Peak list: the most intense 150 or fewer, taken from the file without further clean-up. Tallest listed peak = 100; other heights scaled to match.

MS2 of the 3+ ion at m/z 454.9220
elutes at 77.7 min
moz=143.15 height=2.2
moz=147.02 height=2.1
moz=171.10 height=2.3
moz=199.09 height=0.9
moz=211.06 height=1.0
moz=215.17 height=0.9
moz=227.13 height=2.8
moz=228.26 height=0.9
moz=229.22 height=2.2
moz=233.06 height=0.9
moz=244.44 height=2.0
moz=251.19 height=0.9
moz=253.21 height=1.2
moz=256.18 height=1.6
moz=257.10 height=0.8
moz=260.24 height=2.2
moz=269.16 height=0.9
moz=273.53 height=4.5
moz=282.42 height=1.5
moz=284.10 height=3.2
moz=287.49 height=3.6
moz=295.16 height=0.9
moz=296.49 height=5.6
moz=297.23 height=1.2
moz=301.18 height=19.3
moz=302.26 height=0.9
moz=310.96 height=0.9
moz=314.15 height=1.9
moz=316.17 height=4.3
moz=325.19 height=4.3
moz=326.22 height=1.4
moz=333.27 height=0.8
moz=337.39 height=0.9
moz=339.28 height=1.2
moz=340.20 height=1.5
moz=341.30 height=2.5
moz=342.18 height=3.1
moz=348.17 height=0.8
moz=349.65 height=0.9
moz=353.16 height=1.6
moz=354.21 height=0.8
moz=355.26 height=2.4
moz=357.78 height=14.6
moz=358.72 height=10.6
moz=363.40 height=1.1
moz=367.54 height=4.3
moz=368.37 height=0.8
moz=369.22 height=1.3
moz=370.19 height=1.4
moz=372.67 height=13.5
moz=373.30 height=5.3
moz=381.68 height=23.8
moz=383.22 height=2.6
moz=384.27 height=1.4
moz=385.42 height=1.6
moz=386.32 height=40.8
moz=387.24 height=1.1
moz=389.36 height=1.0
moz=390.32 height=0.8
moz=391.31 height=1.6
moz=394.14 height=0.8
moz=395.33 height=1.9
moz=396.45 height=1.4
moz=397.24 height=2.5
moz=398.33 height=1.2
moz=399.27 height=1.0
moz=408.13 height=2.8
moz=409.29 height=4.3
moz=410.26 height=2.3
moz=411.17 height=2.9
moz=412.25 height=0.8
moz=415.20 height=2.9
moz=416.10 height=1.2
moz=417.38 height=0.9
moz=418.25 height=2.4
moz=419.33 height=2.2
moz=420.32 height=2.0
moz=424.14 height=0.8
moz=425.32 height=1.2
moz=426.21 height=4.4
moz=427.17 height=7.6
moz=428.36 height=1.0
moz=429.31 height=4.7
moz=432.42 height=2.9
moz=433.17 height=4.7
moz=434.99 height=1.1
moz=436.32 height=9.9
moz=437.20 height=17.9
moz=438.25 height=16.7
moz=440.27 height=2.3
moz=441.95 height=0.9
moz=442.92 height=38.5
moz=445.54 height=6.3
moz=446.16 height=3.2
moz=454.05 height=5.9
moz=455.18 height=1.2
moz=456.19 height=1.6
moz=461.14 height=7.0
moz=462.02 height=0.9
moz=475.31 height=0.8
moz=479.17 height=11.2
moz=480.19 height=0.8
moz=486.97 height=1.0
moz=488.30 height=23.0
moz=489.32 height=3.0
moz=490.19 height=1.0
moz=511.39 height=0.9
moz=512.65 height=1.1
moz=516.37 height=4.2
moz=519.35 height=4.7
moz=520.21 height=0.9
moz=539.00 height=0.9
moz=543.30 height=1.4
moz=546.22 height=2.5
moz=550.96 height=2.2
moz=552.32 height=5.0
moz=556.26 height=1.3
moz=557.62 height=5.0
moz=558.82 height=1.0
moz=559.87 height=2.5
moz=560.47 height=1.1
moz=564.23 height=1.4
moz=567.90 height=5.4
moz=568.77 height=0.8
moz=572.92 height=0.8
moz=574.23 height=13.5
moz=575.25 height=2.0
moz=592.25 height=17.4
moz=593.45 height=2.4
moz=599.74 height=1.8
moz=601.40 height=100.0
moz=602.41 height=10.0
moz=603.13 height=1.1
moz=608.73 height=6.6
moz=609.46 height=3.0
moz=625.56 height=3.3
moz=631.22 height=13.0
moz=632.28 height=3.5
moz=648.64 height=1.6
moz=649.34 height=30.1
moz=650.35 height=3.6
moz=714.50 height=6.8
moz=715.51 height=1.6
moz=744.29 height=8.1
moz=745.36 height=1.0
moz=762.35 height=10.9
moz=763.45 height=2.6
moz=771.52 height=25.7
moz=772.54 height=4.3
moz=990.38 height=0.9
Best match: EDSFIGIIDLLK
Certainty: 99%
PTMs: none; Monoisotopic mass: 1361.7442 Da; Mass error: -0.0 ppm; Protein's organism: Clostridioides difficile; Order taken from the database: E1-D2
Matched peaks: y5 601.40; y7^2 386.32; y8^2 442.92; b6 649.34; y7 771.52; b7^2 381.68; y4 488.30; y5^2 301.18; b5 592.25; y6^2 357.78; b7-H2O^2 372.67; b5-H2O 574.23; b6-H2O 631.22; b4 479.17; b7 762.35; y5 iso1 602.41; b7-H2O 744.29; b4-H2O 461.14; y6 714.50; y3 373.30; b10^2 552.32; b6^2 325.19; y7 iso1 772.54; y9^2 516.37; b6 iso1 650.35; b6-H2O iso1 632.28; y4 iso1 489.32; b7 iso1 763.45; y10^2 559.87; y3-H2O 355.26; y2 260.24; y1 147.02; b5-H2O iso1 575.25; y6 iso1 715.51; b7-H2O iso1 745.36; b4-H2O iso1 462.02; b4 iso1 480.19

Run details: Sample origin: Clostridioides difficile 630. Digestion of the proteins employed trypsin. Instrument: LTQ Orbitrap Velos; fragmentation: CID. Fragment tolerance: 0.5 m/z.